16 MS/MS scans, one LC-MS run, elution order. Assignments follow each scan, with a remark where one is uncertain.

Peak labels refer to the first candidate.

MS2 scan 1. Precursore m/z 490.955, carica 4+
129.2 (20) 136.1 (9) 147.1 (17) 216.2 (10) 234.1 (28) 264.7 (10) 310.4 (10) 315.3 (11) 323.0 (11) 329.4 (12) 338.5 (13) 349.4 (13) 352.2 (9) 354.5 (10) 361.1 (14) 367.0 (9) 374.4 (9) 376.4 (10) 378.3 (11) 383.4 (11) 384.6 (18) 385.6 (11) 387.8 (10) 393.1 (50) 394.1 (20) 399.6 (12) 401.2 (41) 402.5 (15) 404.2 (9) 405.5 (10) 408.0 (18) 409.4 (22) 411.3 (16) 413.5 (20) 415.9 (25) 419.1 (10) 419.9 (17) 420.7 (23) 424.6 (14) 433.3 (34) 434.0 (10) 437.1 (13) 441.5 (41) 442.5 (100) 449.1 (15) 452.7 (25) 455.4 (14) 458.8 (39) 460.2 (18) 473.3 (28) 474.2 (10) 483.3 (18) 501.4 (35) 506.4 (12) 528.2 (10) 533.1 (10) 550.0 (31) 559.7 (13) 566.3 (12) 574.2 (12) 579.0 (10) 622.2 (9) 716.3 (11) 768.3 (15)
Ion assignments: no ion series assigned
Call: no confident match

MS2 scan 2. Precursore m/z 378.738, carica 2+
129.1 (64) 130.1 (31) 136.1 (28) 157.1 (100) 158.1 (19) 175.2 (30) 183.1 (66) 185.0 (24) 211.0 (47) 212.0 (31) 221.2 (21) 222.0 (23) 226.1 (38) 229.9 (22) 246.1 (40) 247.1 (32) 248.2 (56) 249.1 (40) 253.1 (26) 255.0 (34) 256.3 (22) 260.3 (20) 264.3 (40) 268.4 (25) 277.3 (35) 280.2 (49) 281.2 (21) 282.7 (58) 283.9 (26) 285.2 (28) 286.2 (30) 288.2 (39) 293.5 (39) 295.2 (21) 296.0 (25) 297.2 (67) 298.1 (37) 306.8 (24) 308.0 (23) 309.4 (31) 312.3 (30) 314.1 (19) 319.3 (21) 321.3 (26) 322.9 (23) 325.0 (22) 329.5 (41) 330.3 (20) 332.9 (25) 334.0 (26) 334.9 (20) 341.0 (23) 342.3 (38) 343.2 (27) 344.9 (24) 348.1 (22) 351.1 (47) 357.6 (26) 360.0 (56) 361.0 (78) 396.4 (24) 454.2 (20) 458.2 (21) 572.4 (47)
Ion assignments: no ion series assigned
Call: no peptide assigned

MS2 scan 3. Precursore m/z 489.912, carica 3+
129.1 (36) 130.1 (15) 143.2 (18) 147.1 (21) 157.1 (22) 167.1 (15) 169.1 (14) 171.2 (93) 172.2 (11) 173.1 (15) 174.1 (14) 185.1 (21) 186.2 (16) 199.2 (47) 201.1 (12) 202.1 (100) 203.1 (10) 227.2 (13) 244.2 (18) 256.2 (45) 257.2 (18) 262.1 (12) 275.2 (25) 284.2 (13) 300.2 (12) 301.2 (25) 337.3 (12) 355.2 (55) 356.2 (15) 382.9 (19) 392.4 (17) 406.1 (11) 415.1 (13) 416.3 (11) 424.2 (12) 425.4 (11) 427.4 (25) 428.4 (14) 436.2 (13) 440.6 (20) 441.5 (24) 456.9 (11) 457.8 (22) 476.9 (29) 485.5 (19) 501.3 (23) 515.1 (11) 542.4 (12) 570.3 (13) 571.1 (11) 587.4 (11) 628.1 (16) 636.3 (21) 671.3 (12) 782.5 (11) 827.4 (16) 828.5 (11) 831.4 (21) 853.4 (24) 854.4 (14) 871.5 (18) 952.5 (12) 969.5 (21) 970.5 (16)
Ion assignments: 147.1 (y(1)); 275.2 (y(2)); 501.3 (y(4)); 969.5 (y(8)); 485.5 (y(8)++); 202.1 (b(2)); 301.2 (b(3)); 129.1 (y(1)-H2O); 871.5 (y(8)-H3PO4); 185.1 (b(2)-NH3); 570.3 (b(6) or y(5)-H3PO4); 970.5 (y(8) isotope)
Call: SNVVVAETS[Phospho]PEKK (likely, 80%); else SNVVVAET[Phospho]SPEKK (long shot, 15%)
The peaks do not settle the modification site.
Source protein: Nucleoporin NUP60 (NUP60, P39705); Taxon: Saccharomyces cerevisiae

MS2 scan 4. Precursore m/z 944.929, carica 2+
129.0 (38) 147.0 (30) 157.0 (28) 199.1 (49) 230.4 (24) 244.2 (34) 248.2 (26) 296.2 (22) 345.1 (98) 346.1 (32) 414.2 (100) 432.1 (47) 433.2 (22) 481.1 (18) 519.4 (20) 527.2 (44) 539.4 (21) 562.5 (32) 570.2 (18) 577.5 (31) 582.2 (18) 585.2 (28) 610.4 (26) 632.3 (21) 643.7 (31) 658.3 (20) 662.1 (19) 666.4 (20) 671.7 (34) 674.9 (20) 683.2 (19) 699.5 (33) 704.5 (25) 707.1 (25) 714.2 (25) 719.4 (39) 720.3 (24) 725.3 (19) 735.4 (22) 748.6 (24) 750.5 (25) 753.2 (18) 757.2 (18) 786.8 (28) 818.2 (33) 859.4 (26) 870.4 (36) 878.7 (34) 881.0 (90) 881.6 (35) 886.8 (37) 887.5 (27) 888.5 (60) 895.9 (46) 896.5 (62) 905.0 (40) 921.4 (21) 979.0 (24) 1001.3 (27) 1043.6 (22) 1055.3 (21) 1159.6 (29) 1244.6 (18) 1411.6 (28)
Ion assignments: 147.0 (y(1)); 248.2 (y(2)); 345.1 (y(3)); 432.1 (y(4)); 632.3 (y(6)); 719.4 (y(7)); 921.4 (y(9)); 244.2 (b(2)); 1055.3 (b(9)); 414.2 (b(4)-H3PO4); 527.2 (b(5)-H3PO4); 870.4 (b(8)-H3PO4); 129.0 (a(1)); 895.9 (p-H3PO4++); 720.3 (y(7) isotope)
Call: RSST[Phospho]INNDSDSLSSPTK (toss-up, 45%); else RSS[Phospho]TINNDSDSLSSPTK (long shot, 35%); else RS[Phospho]STINNDSDSLSSPTK (long shot, 5%); else RSSTINNDS[Phospho]DSLSSPTK (long shot, 5%)
The peaks do not settle the modification site.
Source protein: Protein SSD1 (SSD1, P24276); Taxon: Saccharomyces cerevisiae

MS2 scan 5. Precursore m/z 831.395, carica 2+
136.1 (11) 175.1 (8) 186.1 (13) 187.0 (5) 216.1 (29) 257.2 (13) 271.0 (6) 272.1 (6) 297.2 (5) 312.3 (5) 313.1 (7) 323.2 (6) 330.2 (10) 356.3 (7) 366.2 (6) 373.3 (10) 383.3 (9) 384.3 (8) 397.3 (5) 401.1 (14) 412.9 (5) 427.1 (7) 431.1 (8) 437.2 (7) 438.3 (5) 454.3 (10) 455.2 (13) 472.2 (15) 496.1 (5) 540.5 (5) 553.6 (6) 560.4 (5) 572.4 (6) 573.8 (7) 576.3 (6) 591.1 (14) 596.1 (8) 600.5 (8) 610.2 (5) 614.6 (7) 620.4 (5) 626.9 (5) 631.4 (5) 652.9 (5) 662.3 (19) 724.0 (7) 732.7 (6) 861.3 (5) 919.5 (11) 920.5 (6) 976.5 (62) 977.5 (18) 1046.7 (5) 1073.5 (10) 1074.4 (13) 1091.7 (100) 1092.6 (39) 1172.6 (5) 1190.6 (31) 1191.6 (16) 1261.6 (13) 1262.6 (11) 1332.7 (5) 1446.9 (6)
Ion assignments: no ion series assigned
Call: unidentified

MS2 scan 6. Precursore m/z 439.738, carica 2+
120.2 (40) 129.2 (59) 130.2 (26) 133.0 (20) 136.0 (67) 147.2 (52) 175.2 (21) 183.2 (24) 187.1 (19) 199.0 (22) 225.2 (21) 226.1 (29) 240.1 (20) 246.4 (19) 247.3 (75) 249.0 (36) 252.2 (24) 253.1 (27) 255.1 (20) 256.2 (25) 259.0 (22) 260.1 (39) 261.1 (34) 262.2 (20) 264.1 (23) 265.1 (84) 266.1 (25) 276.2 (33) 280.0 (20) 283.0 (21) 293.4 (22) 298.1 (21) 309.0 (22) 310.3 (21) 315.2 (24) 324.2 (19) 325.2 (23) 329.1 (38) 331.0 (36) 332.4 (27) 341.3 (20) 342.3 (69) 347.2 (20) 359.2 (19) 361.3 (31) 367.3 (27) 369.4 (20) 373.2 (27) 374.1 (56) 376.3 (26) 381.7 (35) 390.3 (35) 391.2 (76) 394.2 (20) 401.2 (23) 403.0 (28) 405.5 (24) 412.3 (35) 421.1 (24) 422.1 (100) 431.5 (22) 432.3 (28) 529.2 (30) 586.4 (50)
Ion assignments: 147.2 (y(1)); 260.1 (y(2)); 361.3 (y(3)); 432.3 (y(4)); 586.4 (y(6)); 265.1 (a(2)); 136.0 (imm(Y))
Call: EYGPATLK (very likely, 85%)
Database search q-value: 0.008; Source protein: GMP synthase [glutamine-hydrolyzing] (GUA1, P38625); Taxon: Saccharomyces cerevisiae; Residues whose order the peaks leave open: E1-Y2, G3-P4

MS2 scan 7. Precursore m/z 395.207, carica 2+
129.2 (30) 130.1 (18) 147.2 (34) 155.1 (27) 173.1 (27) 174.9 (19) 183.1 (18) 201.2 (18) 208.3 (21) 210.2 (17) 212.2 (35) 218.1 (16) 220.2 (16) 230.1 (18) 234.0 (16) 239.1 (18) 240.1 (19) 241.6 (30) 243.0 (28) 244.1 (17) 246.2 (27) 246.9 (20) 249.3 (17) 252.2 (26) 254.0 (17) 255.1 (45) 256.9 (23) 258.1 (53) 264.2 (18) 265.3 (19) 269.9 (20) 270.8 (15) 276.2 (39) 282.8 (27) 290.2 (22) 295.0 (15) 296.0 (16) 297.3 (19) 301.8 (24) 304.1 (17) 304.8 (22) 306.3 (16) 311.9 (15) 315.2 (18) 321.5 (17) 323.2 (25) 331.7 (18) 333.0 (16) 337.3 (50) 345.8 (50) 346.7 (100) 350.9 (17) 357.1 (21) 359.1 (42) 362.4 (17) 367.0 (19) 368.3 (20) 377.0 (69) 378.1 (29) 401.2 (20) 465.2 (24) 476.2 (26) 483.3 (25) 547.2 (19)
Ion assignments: 147.2 (y(1)); 276.2 (y(2)); 476.2 (y(4)); 201.2 (b(2)); 183.1 (b(2)-H2O); 173.1 (a(2))
Call: EALEAEK (toss-up, 40%); else [Acetyl]-AEASIEK (long shot, 10%)
More than one sequence is compatible with the scan.

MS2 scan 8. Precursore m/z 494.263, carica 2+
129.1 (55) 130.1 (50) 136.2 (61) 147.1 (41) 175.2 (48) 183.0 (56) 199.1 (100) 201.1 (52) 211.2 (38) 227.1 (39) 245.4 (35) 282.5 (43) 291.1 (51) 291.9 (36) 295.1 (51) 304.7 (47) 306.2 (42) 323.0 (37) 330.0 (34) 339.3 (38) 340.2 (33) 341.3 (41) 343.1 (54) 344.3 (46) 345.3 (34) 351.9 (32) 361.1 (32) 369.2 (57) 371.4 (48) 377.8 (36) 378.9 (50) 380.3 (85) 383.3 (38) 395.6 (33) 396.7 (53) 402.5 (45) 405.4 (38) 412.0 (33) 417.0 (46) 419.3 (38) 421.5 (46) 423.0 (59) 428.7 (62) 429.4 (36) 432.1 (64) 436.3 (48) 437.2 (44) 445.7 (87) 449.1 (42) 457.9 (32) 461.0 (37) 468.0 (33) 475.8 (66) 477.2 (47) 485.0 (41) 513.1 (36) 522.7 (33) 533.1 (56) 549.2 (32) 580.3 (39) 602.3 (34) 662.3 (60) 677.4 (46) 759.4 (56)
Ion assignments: no ion series assigned
Call: unidentified

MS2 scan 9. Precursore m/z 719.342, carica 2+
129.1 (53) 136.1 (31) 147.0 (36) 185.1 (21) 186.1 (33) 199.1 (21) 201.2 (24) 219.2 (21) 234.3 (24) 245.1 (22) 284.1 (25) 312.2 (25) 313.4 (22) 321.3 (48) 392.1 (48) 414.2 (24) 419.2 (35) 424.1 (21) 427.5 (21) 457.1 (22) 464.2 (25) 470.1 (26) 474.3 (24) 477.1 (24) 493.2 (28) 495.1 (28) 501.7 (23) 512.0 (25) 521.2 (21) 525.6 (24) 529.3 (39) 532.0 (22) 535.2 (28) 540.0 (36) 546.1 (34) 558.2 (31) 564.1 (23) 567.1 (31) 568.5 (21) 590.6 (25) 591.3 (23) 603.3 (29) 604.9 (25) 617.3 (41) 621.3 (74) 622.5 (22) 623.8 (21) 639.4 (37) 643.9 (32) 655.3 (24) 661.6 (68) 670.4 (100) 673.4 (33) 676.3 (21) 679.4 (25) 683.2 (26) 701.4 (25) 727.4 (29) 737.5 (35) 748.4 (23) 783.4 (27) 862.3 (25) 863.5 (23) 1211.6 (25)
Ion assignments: 147.0 (y(1)); 234.3 (y(2)); 321.3 (y(3)); 392.1 (y(4)); 727.4 (y(7)); 464.2 (y(9)++); 655.3 (y(13)++); 186.1 (b(2)); 129.1 (y(1)-H2O); 521.2 (y(5)-H2O); 1211.6 (y(13)-H3PO4); 493.2 (b(5)-H2O); 670.4 (p-H3PO4++)
Call: KGS[Phospho]SASLSTFASSK (toss-up, 40%); else KGSS[Phospho]ASLSTFASSK (long shot, 25%); else KGSSAS[Phospho]LSTFASSK (long shot, 20%)
The peaks do not settle the modification site.
Source protein: Protein GDS1 (GDS1, P41913); Taxon: Saccharomyces cerevisiae

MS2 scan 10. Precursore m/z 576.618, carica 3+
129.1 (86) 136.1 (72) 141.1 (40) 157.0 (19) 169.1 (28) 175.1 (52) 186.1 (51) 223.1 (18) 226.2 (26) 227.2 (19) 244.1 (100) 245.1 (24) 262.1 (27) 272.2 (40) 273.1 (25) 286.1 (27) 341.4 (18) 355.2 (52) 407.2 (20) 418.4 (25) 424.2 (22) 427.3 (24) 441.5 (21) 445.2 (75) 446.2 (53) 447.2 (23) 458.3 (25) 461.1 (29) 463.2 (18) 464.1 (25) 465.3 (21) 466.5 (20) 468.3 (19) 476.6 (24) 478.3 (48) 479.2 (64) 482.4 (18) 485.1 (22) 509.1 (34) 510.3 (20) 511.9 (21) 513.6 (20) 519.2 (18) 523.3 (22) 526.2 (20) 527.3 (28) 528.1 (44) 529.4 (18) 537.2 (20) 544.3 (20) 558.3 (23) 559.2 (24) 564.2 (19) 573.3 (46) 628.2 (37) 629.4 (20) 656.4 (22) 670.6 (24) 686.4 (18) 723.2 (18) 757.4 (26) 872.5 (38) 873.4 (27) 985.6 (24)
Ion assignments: 445.2 (y(4)); 223.1 (y(4)++); 573.3 (y(5)); 686.4 (y(6)); 757.4 (y(7)); 872.5 (y(8)); 985.6 (y(9)); 186.1 (b(2)); 129.1 (y(1)-H2O); 169.1 (b(2)-NH3); 529.4 (b(11)-H3PO4++); 873.4 (y(8) isotope)
Call: ANSS[Phospho]TTTLDAIKPNSK (toss-up, 45%); else ANSST[Phospho]TTLDAIKPNSK (long shot, 20%); else ANS[Phospho]STTTLDAIKPNSK (long shot, 15%); else ANSSTTT[Phospho]LDAIKPNSK (long shot, 10%)
The peaks do not settle the modification site.
Source protein: Uncharacterized protein YHR097C (YHR097C, P38809); Taxon: Saccharomyces cerevisiae

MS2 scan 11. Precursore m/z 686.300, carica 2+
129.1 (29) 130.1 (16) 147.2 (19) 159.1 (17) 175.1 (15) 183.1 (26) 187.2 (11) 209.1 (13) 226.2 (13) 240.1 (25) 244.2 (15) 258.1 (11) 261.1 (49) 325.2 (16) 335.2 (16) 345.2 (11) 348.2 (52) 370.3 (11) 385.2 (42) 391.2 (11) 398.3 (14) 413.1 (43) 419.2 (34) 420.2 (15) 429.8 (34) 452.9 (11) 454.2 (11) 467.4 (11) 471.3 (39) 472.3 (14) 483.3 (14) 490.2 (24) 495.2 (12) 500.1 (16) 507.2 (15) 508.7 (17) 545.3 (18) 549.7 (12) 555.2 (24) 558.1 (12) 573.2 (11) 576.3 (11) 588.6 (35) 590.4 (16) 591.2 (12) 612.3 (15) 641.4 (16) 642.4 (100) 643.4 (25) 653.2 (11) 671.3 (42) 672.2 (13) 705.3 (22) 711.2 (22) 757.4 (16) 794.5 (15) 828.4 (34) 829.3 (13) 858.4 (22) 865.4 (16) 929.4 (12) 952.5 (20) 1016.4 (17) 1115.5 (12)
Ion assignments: 175.1 (y(1)); 335.2 (y(2)); 545.3 (y(4)); 642.4 (y(5)); 159.1 (b(2)); 258.1 (b(3)); 345.2 (b(4)); 711.2 (y(6)-H3PO4); 858.4 (y(7)-H3PO4); 429.8 (y(7)-H3PO4++); 929.4 (y(8)-H3PO4); 1016.4 (y(9)-H3PO4); 1115.5 (y(10)-H3PO4); 240.1 (b(3)-H2O); 398.3 (b(5)-H2O); 643.4 (y(5) isotope)
Call: ASVSAM[Oxidation]S[Phospho]PPLC[Carbamidomethyl]R (near certain, 99%)
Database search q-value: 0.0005; Source protein: Vacuolar basic amino acid transporter VSB1 (VSB1, P53273); Taxon: Saccharomyces cerevisiae; Residues whose order the peaks leave open: A1-S2, A5-S7, P9-L10

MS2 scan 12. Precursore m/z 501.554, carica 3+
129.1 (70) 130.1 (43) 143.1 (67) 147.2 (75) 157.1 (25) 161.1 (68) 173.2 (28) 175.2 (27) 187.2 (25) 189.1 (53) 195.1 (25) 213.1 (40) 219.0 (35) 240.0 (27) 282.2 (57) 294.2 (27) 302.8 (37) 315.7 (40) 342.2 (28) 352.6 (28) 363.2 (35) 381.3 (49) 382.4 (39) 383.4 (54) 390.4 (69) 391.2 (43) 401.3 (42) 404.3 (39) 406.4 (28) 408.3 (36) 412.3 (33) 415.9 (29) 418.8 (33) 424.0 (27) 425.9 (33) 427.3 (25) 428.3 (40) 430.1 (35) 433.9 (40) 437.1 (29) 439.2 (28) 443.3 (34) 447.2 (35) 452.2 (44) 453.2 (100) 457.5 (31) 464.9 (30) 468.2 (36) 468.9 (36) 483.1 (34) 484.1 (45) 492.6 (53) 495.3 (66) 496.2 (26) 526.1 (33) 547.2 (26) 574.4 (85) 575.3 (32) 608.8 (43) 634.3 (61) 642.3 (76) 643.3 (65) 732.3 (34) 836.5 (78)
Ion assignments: 147.2 (y(1)); 294.2 (y(2)); 408.3 (y(3)); 495.3 (y(4)); 642.3 (y(5)); 390.4 (y(6)++); 836.5 (y(7)); 418.8 (y(7)++); 526.1 (y(9)++); 574.4 (y(10)++); 439.2 (y(11)+++); 189.1 (b(2)); 453.2 (b(4)); 129.1 (y(1)-H2O); 161.1 (a(2)); 468.9 (p-H3PO4+++); 496.2 (y(4) isotope)
Call: STS[Phospho]PDVGHFSNFK (near certain, 98%)
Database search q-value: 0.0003; Source protein: DNA damage-responsive transcriptional repressor RPH1 (RPH1, P39956); Taxon: Saccharomyces cerevisiae; Residues whose order the peaks leave open: S1-T2, D5-V6

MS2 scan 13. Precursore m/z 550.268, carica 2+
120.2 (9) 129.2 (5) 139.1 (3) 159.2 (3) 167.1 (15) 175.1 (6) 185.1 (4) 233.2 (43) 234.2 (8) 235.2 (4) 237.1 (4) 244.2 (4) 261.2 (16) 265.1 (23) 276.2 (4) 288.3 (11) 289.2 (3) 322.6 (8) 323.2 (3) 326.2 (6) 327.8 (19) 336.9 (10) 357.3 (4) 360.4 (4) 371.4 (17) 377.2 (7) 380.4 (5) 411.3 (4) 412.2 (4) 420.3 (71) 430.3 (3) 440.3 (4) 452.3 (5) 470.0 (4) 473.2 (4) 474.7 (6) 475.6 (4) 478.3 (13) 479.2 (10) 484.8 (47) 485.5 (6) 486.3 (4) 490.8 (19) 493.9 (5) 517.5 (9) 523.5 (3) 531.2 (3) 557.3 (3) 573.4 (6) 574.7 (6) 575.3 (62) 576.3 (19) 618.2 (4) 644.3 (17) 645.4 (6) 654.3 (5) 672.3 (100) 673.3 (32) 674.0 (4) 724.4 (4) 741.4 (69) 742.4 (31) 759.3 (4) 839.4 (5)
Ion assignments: 175.1 (y(1)); 276.2 (y(2)); 377.2 (y(3)); 478.3 (y(4)); 575.3 (y(5)); 288.3 (y(5)++); 839.4 (y(7)); 420.3 (y(7)++); 261.2 (b(2)); 557.3 (y(5)-H2O); 644.3 (y(6)-H3PO4); 724.4 (y(6)-H2O); 322.6 (y(6)-H3PO4++); 741.4 (y(7)-H3PO4); 371.4 (y(7)-H3PO4++); 233.2 (a(2)); 120.2 (imm(F)); 576.3 (y(5) isotope); 645.4 (y(6)-H3PO4 isotope)
Call: LFPS[Phospho]PTTTR (near certain, 99%)
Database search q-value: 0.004; Source protein: Protein NBA1 (NBA1, Q08229); Taxon: Saccharomyces cerevisiae; Residues whose order the peaks leave open: L1-F2, P3-S4

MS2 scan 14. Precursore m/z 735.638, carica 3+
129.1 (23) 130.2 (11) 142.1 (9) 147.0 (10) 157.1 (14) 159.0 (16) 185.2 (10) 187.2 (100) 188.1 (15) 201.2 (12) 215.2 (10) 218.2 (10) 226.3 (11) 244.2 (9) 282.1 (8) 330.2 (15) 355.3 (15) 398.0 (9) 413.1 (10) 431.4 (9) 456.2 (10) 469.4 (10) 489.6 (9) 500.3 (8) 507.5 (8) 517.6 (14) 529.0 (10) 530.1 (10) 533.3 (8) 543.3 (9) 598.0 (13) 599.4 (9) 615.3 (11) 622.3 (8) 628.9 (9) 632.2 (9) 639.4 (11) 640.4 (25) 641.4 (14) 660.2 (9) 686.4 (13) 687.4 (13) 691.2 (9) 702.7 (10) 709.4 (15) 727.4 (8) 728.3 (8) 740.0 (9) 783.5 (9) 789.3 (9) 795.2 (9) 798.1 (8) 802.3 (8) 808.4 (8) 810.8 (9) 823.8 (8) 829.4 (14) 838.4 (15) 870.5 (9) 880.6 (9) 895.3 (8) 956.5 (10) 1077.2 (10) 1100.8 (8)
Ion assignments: no ion series assigned
Call: no peptide assigned

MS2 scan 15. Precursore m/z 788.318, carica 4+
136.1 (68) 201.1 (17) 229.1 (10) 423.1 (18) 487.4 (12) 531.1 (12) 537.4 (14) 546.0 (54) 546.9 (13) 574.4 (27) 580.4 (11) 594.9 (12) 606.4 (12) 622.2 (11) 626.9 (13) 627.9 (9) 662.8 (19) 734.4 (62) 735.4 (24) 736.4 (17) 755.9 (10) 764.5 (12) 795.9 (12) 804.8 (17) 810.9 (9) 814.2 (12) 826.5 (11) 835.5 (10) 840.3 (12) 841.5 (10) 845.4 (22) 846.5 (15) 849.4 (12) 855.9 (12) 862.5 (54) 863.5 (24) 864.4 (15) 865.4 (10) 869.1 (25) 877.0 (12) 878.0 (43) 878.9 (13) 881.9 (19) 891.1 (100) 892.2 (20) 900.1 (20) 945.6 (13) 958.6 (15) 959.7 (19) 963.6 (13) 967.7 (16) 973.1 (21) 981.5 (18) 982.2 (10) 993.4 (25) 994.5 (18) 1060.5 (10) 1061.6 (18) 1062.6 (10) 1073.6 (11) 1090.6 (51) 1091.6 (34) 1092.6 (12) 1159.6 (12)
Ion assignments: no ion series assigned
Call: unknown

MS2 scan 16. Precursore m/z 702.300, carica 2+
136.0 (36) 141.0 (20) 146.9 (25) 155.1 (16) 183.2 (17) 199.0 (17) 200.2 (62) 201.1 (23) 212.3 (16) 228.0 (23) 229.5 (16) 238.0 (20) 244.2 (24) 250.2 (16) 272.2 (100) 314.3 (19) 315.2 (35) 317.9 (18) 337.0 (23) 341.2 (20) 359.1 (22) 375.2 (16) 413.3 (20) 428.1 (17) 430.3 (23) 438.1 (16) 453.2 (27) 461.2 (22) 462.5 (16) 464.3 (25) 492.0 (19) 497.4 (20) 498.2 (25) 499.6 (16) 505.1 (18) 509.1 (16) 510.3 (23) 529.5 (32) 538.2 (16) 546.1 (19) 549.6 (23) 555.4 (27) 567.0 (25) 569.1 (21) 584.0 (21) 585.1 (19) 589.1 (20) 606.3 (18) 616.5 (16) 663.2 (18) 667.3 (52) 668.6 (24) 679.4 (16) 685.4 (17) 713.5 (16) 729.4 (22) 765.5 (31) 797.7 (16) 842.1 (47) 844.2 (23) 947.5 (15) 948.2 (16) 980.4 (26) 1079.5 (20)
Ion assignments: 272.2 (y(2)); 453.2 (y(3)); 567.0 (y(4)); 765.5 (y(6)); 228.0 (b(2)); 359.1 (b(3)); 667.3 (y(6)-H3PO4); 947.5 (y(8)-H3PO4); 341.2 (b(3)-H2O); 428.1 (b(4)-H3PO4); 509.1 (b(4)-NH3); 200.2 (a(2)); 498.2 (a(4))
Call: NLMS[Phospho]LPTNT[Phospho]PR (very likely, 95%)
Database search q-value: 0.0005; Source protein: Vacuolar basic amino acid transporter VSB1 (VSB1, P53273); Taxon: Saccharomyces cerevisiae; Residues whose order the peaks leave open: N1-L2, S4-L5, P6-T7, P10-R11

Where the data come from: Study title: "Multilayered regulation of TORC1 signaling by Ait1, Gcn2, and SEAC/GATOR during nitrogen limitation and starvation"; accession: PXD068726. The specimen is from Saccharomyces cerevisiae. Proteins reduced/alkylated (TCEP, iodoacetamide), digested with LysC then trypsin, C18 desalted, phosphopeptides enriched with Ti(IV)-IMAC (flow-through kept for total protein); label-free LC-MS/MS on Orbitrap Fusion Lumos. Digestion protease: trypsin. Acquisition was done on Orbitrap Fusion Lumos. MS2 resolution: low (0.5 m/z tolerance).